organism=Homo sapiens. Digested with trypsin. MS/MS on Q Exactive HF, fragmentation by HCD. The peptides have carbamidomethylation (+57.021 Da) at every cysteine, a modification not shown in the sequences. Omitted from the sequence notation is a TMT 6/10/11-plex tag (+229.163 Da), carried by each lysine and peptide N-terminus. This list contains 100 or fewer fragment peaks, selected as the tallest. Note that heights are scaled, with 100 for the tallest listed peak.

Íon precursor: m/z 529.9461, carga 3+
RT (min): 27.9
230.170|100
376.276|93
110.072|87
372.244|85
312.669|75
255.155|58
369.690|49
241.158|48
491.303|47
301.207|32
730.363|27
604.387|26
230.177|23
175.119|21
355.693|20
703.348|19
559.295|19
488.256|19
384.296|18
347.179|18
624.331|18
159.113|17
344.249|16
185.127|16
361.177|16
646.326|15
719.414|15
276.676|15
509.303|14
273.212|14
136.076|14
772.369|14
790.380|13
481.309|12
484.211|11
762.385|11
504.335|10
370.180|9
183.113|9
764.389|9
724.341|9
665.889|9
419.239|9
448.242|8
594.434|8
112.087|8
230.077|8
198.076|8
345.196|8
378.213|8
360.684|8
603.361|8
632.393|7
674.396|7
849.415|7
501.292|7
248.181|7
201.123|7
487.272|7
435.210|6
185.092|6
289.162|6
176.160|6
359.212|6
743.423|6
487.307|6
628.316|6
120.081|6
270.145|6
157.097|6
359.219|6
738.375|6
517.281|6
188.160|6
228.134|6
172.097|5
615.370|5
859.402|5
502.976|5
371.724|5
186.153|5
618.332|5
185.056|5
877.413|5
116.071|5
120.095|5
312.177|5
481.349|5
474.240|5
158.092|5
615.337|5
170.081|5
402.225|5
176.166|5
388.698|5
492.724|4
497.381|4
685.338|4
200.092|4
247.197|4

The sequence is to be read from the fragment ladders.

The precursor ion at m/z 529.9461 carries charge 3+, so its neutral mass is 1586.816 Da.

From the C-terminus, the y series, with water plus one proton (19.018) as its origin:
y1 376.276: +357.258 = K(+229.16)
y2 491.303: +115.027 = D
y3 604.387: +113.084 = L/I
y4 719.414: +115.027 = D
What is left from the last y ion to MH+: 868.41 = a stretch of undetermined residues

Reading from the N-terminal end, the b series starts at a proton (1.007):
b1 301.207: +300.200 = A with the terminal +229.16
b2 372.244: +71.037 = A
b3 509.303: +137.059 = H
b4 624.331: +115.028 = D
b5 738.375: +114.044 = N

b 738.375 plus y 719.414 differs from the neutral mass plus two protons by 131.04 = M

Matched to AAHDNMDIDK, 1586.813 Da calc. The masses do not tell L from I, so that choice is not read from the ladders.

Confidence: near certain
Peak identities: 110.072: immonium H, 230.077: int. DN, 230.170: whole tag, 255.155: b3(2+), 273.212: a1, 301.207: b1, 312.669: b4(2+), 344.249: a2, 360.684: b5-H2O(2+), 361.177: b5-NH3(2+), 369.690: b5(2+), 372.244: b2, 376.276: y1, 435.210: b6(2+), 474.240: y6-NH3(2+), 481.309: a3, 484.211: b7-NH3(2+), 491.303: y2, 492.724: b7(2+), 509.303: b3, 604.387: y3, 624.331: b4, 719.414: y4, 738.375: b5